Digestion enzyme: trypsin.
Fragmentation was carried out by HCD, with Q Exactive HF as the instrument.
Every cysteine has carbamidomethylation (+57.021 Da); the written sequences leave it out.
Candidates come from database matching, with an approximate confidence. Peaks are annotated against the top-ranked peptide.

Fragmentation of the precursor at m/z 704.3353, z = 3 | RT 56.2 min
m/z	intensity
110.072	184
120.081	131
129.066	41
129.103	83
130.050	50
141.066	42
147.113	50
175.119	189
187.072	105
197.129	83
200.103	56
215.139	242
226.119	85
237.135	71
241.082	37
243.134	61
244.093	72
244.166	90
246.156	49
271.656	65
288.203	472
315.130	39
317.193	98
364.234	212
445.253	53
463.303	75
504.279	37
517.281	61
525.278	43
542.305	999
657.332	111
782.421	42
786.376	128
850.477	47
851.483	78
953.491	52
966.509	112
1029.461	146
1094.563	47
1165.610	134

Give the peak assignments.
542.305	y5
364.234	b3
175.119	y1
110.072	imm(H)
1029.461	y10
120.081	imm(F)
786.376	y7
657.332	y6
187.072	int GE
317.193	y3
226.119	int PQ
463.303	b4
244.093	int GEG
237.135	int HV
271.656	y5 2+
200.103	int QA
445.253	y4
953.491	b9
246.156	y2
525.278	y5-NH3
782.421	b7

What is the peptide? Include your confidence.
1) ILHVN[+0.9840]GFNGEGGEEDPQAAR 90%
2) ILHVNGFN[+0.9840]GEGGEEDPQAAR 5%
The fragments leave the site open.

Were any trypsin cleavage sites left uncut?
Count: 0.

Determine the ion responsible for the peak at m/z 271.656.
m/z 271.656 is assigned as y5 2+, that is, the last 5 residues (PQAAR), charge 2+.

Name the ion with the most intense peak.
At m/z 542.305 the ion is y5, which denotes the last 5 residues (PQAAR), charge 1+.

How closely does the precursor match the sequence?
Calculated m/z: 704.3311; error: +5.9 ppm.